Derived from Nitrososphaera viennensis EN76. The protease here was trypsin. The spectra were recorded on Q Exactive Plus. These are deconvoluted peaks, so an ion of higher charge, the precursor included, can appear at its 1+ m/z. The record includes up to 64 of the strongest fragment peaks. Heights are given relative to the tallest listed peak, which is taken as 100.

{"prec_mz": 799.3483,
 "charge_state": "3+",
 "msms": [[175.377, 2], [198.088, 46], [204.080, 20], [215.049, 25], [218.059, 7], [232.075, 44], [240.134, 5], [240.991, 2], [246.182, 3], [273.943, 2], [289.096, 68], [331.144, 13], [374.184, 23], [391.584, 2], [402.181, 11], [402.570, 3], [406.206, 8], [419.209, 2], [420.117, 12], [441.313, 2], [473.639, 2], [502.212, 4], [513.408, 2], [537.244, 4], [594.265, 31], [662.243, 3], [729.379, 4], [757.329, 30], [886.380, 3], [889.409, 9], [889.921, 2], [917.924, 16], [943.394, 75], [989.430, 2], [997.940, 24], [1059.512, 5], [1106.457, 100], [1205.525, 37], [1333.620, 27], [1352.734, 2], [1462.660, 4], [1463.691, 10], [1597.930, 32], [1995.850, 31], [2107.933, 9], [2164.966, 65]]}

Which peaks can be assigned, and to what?
406.206 → y4
537.244 → y5
594.265 → y6
757.329 → y7
886.380 → y8
943.394 → y9
1106.457 → y10
1205.525 → y11
1333.620 → y12
1462.660 → y13
889.409 → y16 2+
917.924 → y17 2+
997.940 → y18 2+
2107.933 → y19
2164.966 → y20
232.075 → b2
289.096 → b3
402.181 → b4
204.080 → a2
374.184 → a4
218.059 → int. C(cam)G
331.144 → int. C(cam)GL
420.117 → int. C(cam)GSD

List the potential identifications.
AC(cam)GLC(cam)GSDLEKVYGEYGMSSGR (99%)